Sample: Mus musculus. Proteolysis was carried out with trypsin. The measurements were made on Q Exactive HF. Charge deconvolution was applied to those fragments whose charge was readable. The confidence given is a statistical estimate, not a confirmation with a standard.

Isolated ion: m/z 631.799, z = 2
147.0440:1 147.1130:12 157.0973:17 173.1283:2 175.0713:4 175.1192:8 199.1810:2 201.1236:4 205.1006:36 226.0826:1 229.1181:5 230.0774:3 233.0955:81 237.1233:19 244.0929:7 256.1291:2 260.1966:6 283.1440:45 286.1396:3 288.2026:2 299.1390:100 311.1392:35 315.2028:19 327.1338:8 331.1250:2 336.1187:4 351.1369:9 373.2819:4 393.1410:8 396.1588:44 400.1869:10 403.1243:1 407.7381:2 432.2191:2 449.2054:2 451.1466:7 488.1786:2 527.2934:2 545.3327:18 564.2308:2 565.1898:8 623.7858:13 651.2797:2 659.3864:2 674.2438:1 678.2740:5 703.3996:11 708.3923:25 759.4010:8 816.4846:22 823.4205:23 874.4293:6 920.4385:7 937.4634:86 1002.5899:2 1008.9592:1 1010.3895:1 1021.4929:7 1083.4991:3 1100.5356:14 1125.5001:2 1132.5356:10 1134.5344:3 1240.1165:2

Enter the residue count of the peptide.
10 amino acid residues.

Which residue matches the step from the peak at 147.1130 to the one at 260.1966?
That is a gap of 113.0836, so it matches leucine or isoleucine (L/I) (residue mass 113.0841).

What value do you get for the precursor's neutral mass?
Evaluating 2 × (m/z − 1.00728) gives 1261.583 Da.

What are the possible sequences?
1. FYEDYGDIIK, probability 99%

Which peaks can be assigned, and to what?
147.11: y1, 260.20: y2, 373.28: y3, 545.33: y5, 708.39: y6, 823.42: y7, 311.14: b2, 283.14: a2, 286.14: int(GDI), 336.12: int(DYG), 449.21: int(YGDI), 451.15: int(DYGD)

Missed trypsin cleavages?
No site was missed.

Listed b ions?
b2.

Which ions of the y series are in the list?
y1, y2, y3, y5, y6 and y7.

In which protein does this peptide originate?
Cohesin subunit SA-3 (Stag3, O70576), residues 915 to 924.